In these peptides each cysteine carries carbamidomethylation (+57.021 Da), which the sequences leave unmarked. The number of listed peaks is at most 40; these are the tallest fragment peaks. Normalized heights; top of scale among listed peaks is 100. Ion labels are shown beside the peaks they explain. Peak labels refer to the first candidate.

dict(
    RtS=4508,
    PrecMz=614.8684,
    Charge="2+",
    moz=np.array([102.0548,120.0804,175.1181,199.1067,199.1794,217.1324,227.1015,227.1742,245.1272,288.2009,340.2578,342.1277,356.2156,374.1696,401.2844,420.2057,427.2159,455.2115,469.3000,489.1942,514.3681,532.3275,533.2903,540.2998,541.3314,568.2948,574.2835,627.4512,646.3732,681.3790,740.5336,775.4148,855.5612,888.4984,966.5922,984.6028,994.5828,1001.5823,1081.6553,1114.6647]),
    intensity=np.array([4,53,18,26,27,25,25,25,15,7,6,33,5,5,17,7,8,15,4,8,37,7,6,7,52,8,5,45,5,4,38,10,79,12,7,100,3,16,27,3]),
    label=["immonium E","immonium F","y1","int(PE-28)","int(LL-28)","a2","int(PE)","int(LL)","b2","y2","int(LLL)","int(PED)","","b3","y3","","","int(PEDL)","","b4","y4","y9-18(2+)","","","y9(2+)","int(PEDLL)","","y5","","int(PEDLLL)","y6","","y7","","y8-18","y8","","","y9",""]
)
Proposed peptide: FPEDLLLIIR
Est. probability: 0.99
Modifications: none; Formula: C59H97N13O15; Precursor error: -0.4 ppm; Matched intensity: 89%; Backbone bonds with an ion: 9 of 9; Protein match: Uncharacterized protein LOC116300761 (LOC116300761, A0A6P8IFS6); Residues the ladder does not order: none

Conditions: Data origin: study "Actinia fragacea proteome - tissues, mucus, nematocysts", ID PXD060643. The sample was taken from Actinia fragacea. Sample conditions: extract: SDT buffer protein extract, trypsin digest. The sample was digested using trypsin. The peptides were measured on Q Exactive HF.